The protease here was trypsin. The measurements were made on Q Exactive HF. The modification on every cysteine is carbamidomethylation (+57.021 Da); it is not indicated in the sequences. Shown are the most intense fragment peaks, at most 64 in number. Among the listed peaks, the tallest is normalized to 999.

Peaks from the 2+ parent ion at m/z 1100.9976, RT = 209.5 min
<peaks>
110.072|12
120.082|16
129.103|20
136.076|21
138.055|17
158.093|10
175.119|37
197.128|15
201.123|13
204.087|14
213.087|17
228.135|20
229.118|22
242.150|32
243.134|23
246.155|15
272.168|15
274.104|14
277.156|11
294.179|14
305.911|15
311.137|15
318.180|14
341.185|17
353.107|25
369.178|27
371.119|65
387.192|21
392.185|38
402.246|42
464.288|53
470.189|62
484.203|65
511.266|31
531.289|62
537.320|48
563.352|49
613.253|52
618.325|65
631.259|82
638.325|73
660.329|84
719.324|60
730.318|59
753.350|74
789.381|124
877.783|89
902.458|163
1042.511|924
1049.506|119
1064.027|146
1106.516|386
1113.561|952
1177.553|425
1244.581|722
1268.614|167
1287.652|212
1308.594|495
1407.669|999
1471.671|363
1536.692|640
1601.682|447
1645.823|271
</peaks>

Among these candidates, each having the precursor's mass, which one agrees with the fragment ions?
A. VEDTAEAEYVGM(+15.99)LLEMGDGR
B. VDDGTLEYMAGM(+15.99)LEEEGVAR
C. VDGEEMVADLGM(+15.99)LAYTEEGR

B, which is VDDGTLEYMAGM(+15.99)LEEEGVAR.

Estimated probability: 0.99
Fragment assignments:
175.119: y1
246.155: y2
402.246: y4
531.289: y5
660.329: y6
789.381: y7
902.458: y8
1106.516: y10
1177.553: y11
1308.594: y12
158.093: y1-NH3
1042.511: y10-CH4SO
1113.561: y11-CH4SO
1536.692: y14-CH4SO
470.189: b5-H2O
228.135: int(GVA)
274.104: int(DGT)
136.076: imm(Y)